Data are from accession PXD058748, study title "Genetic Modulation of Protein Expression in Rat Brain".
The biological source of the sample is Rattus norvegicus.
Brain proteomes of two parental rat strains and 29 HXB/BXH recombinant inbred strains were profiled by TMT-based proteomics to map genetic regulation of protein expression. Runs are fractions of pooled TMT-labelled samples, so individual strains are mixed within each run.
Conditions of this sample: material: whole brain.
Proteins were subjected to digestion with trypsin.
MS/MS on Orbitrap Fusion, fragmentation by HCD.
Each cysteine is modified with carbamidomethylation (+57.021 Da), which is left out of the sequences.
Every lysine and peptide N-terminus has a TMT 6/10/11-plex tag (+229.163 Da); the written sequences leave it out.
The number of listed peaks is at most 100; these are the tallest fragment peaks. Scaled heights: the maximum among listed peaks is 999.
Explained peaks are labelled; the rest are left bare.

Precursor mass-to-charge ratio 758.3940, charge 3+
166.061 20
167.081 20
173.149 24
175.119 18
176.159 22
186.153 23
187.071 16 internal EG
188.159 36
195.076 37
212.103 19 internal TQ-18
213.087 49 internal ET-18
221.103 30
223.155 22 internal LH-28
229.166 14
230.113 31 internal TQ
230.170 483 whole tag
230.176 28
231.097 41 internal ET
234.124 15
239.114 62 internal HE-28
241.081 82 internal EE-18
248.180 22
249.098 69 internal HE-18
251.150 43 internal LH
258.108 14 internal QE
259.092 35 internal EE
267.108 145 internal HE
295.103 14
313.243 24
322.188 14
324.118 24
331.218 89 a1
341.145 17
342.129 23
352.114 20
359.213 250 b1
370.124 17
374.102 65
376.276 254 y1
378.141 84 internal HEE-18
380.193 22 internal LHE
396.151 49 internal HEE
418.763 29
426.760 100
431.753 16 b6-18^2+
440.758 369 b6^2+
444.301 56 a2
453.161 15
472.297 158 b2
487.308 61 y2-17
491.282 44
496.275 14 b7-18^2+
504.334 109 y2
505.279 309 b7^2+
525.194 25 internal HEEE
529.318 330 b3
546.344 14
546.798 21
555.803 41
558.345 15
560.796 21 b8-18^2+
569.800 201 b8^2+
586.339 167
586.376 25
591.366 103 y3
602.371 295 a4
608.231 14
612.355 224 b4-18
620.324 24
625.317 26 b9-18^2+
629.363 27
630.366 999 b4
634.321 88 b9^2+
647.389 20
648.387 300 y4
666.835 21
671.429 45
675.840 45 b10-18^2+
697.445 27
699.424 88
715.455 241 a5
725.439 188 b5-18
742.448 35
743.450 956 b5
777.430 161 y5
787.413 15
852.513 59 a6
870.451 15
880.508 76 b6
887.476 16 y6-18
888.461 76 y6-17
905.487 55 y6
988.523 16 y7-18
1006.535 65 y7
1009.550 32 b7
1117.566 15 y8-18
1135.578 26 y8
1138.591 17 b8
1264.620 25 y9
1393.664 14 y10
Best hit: ELGTLHEEETQEGSQK - very high, 99%
Molecular formula: C90[13C]8H159N23[15N]2O36 | Precursor error: +0.6 ppm | Intensity explained: 85% | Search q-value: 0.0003 | Neutral mass: 2272.160 Da | Order not fixed by the main ion series: none